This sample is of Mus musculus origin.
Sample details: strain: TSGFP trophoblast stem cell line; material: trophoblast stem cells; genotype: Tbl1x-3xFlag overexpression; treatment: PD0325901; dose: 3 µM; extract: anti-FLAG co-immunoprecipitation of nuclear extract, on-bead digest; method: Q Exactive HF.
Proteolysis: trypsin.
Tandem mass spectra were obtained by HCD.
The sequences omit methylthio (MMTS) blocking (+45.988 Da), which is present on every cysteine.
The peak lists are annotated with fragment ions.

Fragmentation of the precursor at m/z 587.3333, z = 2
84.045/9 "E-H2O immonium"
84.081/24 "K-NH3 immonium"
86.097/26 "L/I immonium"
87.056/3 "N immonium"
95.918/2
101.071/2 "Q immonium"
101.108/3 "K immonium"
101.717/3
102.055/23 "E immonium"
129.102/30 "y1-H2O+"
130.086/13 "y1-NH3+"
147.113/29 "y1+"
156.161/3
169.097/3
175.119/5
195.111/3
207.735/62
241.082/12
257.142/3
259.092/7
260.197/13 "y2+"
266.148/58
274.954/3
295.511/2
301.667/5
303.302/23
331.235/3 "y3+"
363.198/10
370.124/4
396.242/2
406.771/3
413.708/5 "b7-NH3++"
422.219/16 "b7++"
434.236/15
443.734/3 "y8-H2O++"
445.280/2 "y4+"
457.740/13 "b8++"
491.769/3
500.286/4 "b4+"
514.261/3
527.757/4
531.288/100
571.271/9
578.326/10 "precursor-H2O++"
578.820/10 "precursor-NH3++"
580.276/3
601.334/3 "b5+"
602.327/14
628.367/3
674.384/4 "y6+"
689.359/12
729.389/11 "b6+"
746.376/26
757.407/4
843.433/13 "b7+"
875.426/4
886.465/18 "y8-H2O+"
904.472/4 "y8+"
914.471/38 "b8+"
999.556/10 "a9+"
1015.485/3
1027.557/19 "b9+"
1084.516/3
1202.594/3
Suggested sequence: LRTETQNALK
Probability correct: 99%
Modified residues: none | Molecular formula: C49H88N16O17 | Monoisotopic mass: 1172.6513 Da | Error: +0.6 ppm | Share of listed intensity explained: 46% | Cleavages seen: 7 of 9 | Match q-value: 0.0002 | From protein: Transcriptional regulator ATRX (Atrx, Q61687) | Residues: 1474-1483 | Taxon: Mus musculus | Measured neutral mass: 1172.652 Da
Probable co-eluting peptide: KKLEEEEEGSAPATSR (3+), giving y1+ (175.119); y3+ (363.198); y4+ (434.236); y5+ (531.288); y6+ (602.327); b5+ (628.367); y7+ (689.359); y8+ (746.376); b6+ (757.407); y9+ (875.426)